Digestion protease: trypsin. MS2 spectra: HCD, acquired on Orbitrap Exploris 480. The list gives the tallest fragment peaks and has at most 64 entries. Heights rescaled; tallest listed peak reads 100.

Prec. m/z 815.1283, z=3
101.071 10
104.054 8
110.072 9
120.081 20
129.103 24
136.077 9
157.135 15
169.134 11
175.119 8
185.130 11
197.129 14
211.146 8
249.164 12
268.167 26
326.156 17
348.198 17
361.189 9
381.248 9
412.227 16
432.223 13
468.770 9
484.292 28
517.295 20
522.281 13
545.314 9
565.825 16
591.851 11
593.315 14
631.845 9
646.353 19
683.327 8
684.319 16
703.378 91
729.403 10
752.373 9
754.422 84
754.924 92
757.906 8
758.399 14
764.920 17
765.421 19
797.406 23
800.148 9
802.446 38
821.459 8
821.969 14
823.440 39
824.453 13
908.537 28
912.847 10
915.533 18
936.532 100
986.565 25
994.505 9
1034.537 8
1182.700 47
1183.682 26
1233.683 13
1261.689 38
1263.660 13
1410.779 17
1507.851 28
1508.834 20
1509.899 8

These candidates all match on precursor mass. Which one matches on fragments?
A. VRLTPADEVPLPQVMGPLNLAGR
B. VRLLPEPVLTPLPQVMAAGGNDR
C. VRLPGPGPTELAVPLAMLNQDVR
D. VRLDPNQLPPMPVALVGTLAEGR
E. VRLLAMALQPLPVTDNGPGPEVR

D

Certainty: 0.99
Labelled peaks:
101.071 imm Q
104.054 imm M
120.081 b2-NH3++
157.135 internal AL-CO
169.134 internal PV-CO
175.119 y1
185.130 internal AL
197.129 internal PV
211.146 internal LP
268.167 internal PVA
326.156 internal PPM
348.198 b6++
361.189 y3
412.227 b7++
432.223 y4
468.770 b8++
484.292 b4
517.295 b9++
522.281 internal PPMPV
545.314 y5
565.825 b10++
591.851 y12++
593.315 internal PPMPVA
646.353 y6
703.378 y7
729.403 b13++
754.422 y15++
754.924 y15++ isotope
764.920 b14++
765.421 b14++ isotope
802.446 y8
821.459 b15++
823.440 b7
908.537 a8
915.533 y9
936.532 b8
986.565 y10
1182.700 y12
1233.683 a11
1261.689 b11
1410.779 y14
1507.851 y15